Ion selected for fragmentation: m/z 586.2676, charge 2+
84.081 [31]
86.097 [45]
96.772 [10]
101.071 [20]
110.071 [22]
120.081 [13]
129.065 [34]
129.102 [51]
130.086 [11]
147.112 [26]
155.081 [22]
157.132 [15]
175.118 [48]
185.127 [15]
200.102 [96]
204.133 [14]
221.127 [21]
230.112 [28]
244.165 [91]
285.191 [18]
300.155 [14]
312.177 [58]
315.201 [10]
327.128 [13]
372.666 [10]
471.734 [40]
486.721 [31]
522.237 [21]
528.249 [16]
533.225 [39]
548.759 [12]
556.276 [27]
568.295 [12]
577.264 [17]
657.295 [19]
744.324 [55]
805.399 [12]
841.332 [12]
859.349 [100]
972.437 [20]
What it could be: {"GAALDSETDHR": "99%"}
Calculated monoisotopic mass: 1170.5265 Da
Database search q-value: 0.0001
Precursor neutral mass: 1170.521 Da
Peak assignments: 859.349 is y7 | 200.102 is b3 | 312.177 is y2 | 744.324 is y6 | 175.118 is y1 | 86.097 is imm L/I | 129.065 is b2 | 486.721 is y8²⁺ | 110.071 is imm H | 522.237 is y9²⁺ | 972.437 is y8 | 101.071 is a2 | 657.295 is y5 | 577.264 is prec-H2O²⁺ | 528.249 is y4 | 185.127 is internal AL | 157.132 is internal AL-CO | 300.155 is internal ALD | 372.666 is y6²⁺

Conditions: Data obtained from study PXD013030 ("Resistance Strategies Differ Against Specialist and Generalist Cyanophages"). Sample conditions: organism: Synechococcus; treatment: cyanophage infection. Enzyme: trypsin. Precursors were fragmented using HCD; instrument: Q Exactive.